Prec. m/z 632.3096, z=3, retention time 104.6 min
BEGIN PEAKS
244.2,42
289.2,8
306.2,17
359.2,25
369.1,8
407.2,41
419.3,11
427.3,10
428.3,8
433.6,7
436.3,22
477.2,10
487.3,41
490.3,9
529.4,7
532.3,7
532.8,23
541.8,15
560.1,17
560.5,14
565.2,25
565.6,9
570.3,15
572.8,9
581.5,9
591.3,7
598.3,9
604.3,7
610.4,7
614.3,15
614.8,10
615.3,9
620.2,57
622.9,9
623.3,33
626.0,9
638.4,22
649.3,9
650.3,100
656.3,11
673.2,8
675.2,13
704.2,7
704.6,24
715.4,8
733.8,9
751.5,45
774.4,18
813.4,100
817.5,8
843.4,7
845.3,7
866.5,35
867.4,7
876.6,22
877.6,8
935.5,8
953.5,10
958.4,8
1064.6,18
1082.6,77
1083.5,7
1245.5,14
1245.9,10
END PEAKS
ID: LPQWLLDSEYYQDPK, probability 99%
PTMs: none; Monoisotopic mass: 1893.9149 Da; Precursor mass error: -4.2 ppm; Cleavages seen: 10 of 14; Protein's organism: Prymnesium parvum; Neutral mass: 1893.907 Da
Peak identities:
244.2,y2
359.2,y3
407.2,y6^2
433.6,b7^2
477.2,b8^2
487.3,y4
532.8,b9-H2O^2
541.8,b9^2
572.8,y9^2
610.4,a5
623.3,b10^2
638.4,b5
650.3,y5
751.5,b6
813.4,y6
817.5,b13-H2O^2
843.4,y13^2
866.5,b7
867.4,b7 13C
935.5,b8-H2O
953.5,b8
1082.6,b9
1083.5,b9 13C

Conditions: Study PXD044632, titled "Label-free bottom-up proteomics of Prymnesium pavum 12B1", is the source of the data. Material from Prymnesium parvum was analysed. Digestion enzyme: trypsin. Fragmentation: CID; instrument: Orbitrap Fusion. Fragment tolerance: 0.5 m/z.